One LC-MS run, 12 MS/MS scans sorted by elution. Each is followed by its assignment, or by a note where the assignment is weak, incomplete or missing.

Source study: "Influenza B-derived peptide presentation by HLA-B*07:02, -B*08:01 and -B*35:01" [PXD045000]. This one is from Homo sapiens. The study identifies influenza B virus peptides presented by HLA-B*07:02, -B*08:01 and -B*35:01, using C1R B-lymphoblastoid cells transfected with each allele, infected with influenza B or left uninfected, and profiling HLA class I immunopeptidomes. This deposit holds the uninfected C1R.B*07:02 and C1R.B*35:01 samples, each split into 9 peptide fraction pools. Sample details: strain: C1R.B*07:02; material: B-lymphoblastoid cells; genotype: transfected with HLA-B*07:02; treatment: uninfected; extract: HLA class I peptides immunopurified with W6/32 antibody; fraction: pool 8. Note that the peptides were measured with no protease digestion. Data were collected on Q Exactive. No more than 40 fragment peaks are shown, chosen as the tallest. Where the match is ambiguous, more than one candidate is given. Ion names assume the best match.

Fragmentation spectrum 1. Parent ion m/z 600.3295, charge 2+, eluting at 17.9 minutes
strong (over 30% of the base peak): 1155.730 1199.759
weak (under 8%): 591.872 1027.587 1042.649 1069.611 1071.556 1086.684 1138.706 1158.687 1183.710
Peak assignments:
- 1071.556: y9
Proposed sequence: KPKGNKDYHL
Posterior probability: 0.60
Alternative assignments: none of these (confidence 0.40)

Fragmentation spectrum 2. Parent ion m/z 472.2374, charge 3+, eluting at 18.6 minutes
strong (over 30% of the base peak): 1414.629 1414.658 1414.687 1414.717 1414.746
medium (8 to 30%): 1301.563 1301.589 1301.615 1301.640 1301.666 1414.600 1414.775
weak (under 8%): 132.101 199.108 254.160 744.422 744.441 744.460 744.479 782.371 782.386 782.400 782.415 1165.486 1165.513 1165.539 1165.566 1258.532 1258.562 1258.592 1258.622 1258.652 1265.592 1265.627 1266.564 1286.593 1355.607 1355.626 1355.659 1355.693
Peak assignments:
- 132.101: y1
- 1258.592: y10
- 254.160: b2
- 782.386: b6
- 1165.539: b9-NH3
- 1265.592: b10-H2O
- 1266.564: b10-NH3
Proposed sequence: RPQREDDRETL
Posterior probability: 0.90
Alternative assignments: n/a

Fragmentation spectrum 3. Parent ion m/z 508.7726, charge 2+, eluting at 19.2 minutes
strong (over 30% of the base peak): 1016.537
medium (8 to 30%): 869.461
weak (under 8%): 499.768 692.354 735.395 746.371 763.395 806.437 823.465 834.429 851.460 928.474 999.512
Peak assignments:
- 692.354: y6
- 851.460: b8
- 928.474: y8-NH3
- 763.395: b7-NH3
- 834.429: b8-NH3
- 823.465: a8
- 499.768: parent-H2O²⁺
- 1016.537: parent
Proposed sequence: APRNRNAAF
Posterior probability: 0.90
Alternative assignments: n/a

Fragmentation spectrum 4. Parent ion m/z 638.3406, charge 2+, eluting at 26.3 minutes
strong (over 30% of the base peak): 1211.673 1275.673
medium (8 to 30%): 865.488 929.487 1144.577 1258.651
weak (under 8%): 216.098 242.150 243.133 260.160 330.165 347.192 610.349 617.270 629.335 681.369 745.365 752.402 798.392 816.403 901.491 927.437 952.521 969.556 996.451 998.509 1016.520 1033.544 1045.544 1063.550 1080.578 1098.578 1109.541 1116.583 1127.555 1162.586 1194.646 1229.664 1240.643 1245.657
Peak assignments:
- 260.160: y2
- 347.192: y3
- 617.270: b5
- 745.365: b6
- 816.403: b7
- 929.487: b8
- 1016.520: b9
- 1144.577: b10
- 242.150: y2-H2O
- 243.133: y2-NH3
- 330.165: y3-NH3
- 681.369: b6-CH4SO
- 752.402: b7-CH4SO
- 798.392: b7-H2O
- 865.488: b8-CH4SO
- 952.521: b9-CH4SO
- 998.509: b9-H2O
- 1080.578: b10-CH4SO
- 1127.555: b10-NH3
- 901.491: a8
- 1116.583: a10
- 629.335: parent-H2O²⁺
- 1275.673: parent
Proposed sequence: SPRM(+15.99)EKALSQL
Posterior probability: 0.99
Alternative assignments: n/a

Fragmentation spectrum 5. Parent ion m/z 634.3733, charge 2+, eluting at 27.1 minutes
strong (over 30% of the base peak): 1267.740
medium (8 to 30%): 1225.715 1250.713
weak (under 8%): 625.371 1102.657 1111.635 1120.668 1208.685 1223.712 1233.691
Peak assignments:
- 1111.635: y10
- 1102.657: b10
- 625.371: parent-H2O²⁺
- 1267.740: parent
Proposed sequence: RPRPGRPTALF
Posterior probability: 0.60
Alternative assignments: none of these (confidence 0.40)

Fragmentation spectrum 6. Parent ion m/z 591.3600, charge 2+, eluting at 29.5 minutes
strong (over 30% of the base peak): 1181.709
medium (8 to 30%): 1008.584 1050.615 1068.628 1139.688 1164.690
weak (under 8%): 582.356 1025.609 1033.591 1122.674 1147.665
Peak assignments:
- 1025.609: y8
- 1050.615: b8
- 1008.584: y8-NH3
- 1033.591: b8-NH3
- 582.356: parent-H2O²⁺
- 1181.709: parent
Proposed sequence: RPEERLIRL
Posterior probability: 0.90
Alternative assignments: n/a

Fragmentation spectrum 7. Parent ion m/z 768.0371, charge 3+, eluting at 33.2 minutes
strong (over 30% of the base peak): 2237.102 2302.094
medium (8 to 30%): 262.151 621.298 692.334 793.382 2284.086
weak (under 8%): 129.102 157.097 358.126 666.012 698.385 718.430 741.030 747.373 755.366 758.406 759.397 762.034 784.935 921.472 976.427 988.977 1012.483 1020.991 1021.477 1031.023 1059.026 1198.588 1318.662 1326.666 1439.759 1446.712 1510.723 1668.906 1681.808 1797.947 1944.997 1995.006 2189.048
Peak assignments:
- 262.151: y2
- 621.298: y5
- 692.334: y6
- 793.382: y7
- 921.472: y8
- 1198.588: y10
- 1326.666: y11
- 1439.759: y12
- 1668.906: y14
- 1797.947: y15
- 1944.997: y16
- 2189.048: y18
- 358.126: b3
- 976.427: b8
- 755.366: b12²⁺
- 1681.808: b14
- 1020.991: b17²⁺
- 762.034: parent-H2O³⁺
- 2302.094: parent
Proposed sequence: (+42.01)-AEDM(+15.99)ETKIKNYKTAPFDSR
Posterior probability: 0.99
Alternative assignments: n/a

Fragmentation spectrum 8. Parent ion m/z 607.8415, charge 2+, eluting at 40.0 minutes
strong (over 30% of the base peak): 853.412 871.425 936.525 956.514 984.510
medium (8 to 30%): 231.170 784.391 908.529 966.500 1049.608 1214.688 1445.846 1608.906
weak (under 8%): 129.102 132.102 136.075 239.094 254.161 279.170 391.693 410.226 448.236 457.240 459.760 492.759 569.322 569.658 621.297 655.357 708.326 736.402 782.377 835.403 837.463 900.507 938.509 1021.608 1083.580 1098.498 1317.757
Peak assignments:
- 132.102: y1
- 231.170: y2
- 655.357: b7
- 784.391: b8
- 871.425: b9
- 984.510: b10
- 492.759: b10²⁺
- 1083.580: b11
- 853.412: b9-H2O
- 966.500: b10-H2O
- 956.514: a10
- 254.161: internal PR
Proposed sequence: APRAASTESLVL
Posterior probability: 0.90
Alternative assignments: n/a

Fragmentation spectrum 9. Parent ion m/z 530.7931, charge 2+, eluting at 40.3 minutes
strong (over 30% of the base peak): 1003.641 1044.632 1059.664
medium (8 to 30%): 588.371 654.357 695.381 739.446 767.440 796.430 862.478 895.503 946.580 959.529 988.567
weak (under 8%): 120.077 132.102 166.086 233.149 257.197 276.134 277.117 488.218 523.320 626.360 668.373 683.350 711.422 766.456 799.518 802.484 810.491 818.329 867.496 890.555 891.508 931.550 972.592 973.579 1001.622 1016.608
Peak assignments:
- 166.086: y1
- 862.478: y7
- 959.529: y8
- 683.350: b6
- 796.430: b7
- 895.503: b8
Proposed sequence: TPAERQLVF
Posterior probability: 0.90
Alternative assignments: n/a

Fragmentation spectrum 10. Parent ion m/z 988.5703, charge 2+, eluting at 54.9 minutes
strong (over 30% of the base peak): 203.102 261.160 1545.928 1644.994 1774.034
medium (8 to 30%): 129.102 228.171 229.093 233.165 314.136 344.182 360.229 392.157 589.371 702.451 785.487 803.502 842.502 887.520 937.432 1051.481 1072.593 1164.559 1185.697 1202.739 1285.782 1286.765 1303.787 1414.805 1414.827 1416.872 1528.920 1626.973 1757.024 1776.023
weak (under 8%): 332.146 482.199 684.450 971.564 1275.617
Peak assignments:
- 203.102: y2
- 332.146: y3
- 261.160: b2
- 360.229: b3
- 589.371: b5
- 702.451: b6
- 803.502: b7
- 1202.739: b11
- 1303.787: b12
- 1416.872: b13
- 1545.928: b14
- 1644.994: b15
- 1774.034: b16
- 887.520: b16²⁺
- 314.136: y3-H2O
- 684.450: b6-H2O
- 785.487: b7-H2O
- 842.502: b8-H2O
- 1285.782: b12-H2O
- 1286.765: b12-NH3
- 1528.920: b14-NH3
- 1626.973: b15-H2O
- 1757.024: b16-NH3
- 233.165: a2
- 228.171: internal VK
- 344.182: internal TLE
Proposed sequence: IFVKTLTGKTITLEVEPS
Posterior probability: 0.99
Alternative assignments: n/a

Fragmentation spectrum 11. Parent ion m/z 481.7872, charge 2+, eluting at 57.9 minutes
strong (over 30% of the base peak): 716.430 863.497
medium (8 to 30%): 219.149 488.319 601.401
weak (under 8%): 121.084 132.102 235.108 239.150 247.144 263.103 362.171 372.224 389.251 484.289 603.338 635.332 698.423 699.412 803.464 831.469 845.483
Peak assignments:
- 132.102: y1
- 389.251: y3
- 488.319: y4
- 601.401: y5
- 716.430: y6
- 863.497: y7
- 247.144: b2
- 362.171: b3
- 831.469: b7
- 372.224: y3-NH3
- 698.423: y6-H2O
- 845.483: y7-H2O
- 219.149: a2
- 235.108: internal FD-CO
- 263.103: internal FD
- 484.289: internal DLVR
Proposed sequence: VFDLVRTL
Posterior probability: 0.99
Alternative assignments: n/a

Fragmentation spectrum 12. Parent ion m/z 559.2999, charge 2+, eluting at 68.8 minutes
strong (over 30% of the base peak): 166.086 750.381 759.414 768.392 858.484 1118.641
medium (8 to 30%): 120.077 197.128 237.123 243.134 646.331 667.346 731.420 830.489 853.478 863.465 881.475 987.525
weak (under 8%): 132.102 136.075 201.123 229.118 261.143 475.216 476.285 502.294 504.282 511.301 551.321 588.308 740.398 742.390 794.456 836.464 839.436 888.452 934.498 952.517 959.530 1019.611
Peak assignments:
- 166.086: y1
- 237.123: y2
- 504.282: b4
- 667.346: b5
- 768.392: b6
- 881.475: b7
- 952.517: b8
- 750.381: b6-H2O
- 863.465: b7-H2O
- 934.498: b8-H2O
- 476.285: a4
- 740.398: a6
- 853.478: a7
- 136.075: Y immonium
Proposed sequence: KFDIYTIAF
Posterior probability: 0.99
Alternative assignments: n/a